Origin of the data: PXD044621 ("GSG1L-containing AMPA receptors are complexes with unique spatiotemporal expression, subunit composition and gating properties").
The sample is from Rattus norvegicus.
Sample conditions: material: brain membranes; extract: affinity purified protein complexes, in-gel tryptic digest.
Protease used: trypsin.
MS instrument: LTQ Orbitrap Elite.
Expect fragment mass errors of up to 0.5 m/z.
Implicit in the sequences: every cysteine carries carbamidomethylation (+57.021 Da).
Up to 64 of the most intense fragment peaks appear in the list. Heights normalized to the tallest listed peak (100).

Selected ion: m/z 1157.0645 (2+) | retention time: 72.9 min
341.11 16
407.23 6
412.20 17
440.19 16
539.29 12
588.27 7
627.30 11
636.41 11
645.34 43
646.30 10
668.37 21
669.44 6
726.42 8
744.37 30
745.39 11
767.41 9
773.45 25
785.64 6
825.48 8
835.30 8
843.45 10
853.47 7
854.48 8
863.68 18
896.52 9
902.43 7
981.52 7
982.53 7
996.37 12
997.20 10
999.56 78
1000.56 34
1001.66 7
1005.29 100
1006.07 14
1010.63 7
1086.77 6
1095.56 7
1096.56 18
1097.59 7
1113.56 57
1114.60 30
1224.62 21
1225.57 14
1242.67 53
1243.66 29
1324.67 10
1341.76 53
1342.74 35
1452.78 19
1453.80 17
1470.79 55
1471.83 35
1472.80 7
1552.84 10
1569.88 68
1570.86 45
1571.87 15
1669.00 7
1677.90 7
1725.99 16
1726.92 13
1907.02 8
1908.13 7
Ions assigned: 407.23 y3 | 588.27 b4 | 627.30 b5-H2O | 636.41 y5 | 645.34 b5 | 646.30 b5 M+1 | 726.42 b6-H2O | 744.37 b6 | 745.39 b6 M+1 | 773.45 y6 | 785.64 y13++ | 825.48 b7-H2O | 835.30 y14++ | 843.45 b7 | 854.48 y15-H2O++ | 863.68 y15++ | 896.52 b15++ | 902.43 y7 | 981.52 y8-H2O | 982.53 y8-NH3 | 999.56 y8 | 1000.56 y8 M+1 | 1005.29 y17++ | 1086.77 y18++ | 1095.56 y9-H2O | 1096.56 y9-NH3 | 1097.59 y9-NH3 M+1 | 1113.56 y9 | 1114.60 y9 M+1 | 1224.62 y10-H2O | 1242.67 y10 | 1243.66 y10 M+1 | 1324.67 y11-NH3 | 1341.76 y11 | 1342.74 y11 M+1 | 1452.78 y12-H2O | 1453.80 y12-H2O M+1 | 1470.79 y12 | 1471.83 y12 M+1 | 1552.84 y13-NH3 | 1569.88 y13 | 1570.86 y13 M+1 | 1669.00 y14 | 1677.90 b14 | 1725.99 y15 | 1726.92 y15 M+1 | 1907.02 b16 | 1908.13 b16 M+1
Assignment: [+27.9949]-LYPWGVVEVENPEHNDFLK
Reliability: 0.80